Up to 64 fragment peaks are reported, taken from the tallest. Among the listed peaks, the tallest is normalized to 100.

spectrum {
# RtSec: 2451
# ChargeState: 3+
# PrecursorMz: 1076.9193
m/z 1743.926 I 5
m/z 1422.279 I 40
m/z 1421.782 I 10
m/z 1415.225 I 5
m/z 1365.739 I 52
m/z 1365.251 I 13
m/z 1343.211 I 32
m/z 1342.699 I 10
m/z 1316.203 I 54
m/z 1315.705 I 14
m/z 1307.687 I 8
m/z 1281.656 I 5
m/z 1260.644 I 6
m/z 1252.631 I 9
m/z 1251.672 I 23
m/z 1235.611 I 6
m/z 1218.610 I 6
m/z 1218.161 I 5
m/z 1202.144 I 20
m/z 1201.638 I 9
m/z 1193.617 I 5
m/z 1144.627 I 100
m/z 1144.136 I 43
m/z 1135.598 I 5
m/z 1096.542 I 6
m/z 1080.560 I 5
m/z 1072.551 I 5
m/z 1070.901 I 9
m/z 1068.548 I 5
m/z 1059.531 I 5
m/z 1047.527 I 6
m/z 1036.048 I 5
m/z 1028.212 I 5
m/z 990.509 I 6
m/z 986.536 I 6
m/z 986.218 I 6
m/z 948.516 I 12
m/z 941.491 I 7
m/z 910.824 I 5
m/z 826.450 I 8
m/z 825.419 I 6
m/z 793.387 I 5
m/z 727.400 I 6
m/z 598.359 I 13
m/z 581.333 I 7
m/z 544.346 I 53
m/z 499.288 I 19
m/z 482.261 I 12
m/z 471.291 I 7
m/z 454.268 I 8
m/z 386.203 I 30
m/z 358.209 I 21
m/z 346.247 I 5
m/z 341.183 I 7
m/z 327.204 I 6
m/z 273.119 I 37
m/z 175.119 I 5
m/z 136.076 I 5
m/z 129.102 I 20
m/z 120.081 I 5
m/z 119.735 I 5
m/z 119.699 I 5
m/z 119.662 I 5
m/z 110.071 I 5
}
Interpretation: TGNILVEVDPKYFRPAEVEQ[+0.9840]LLGDPTKAK
Conf.: 30%
Precursor neutral mass: 3227.736 Da
Matched peaks: y3 (346.247), y5 (544.346), y20²⁺ (1144.627), y21²⁺ (1202.144), y22²⁺ (1251.672), y23²⁺ (1316.203), y24²⁺ (1365.739), y25²⁺ (1422.279), b3 (273.119), b4 (386.203), b5 (499.288), b6 (598.359), b7 (727.400), b9 (941.491), b24²⁺ (1343.211), y1-H2O (129.102), y20-H2O²⁺ (1135.598), y21-NH3²⁺ (1193.617), y23-NH3²⁺ (1307.687), b5-NH3 (482.261), b6-NH3 (581.333), a4 (358.209), a5 (471.291), prec-H2O³⁺ (1070.901), int PTK (327.204), int DPK (341.183), F immonium (120.081), Y immonium (136.076)

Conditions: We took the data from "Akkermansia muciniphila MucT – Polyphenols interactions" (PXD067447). The origin of the sample is Akkermansia muciniphila ATCC BAA-835. The sample: strain: MucT (ATCC BAA-835); material: cells; medium: basal medium; treatment: vehicle control; time: 12 h. Proteins were cut into peptides with trypsin. Fragmentation by HCD; spectra measured on Orbitrap Exploris 480.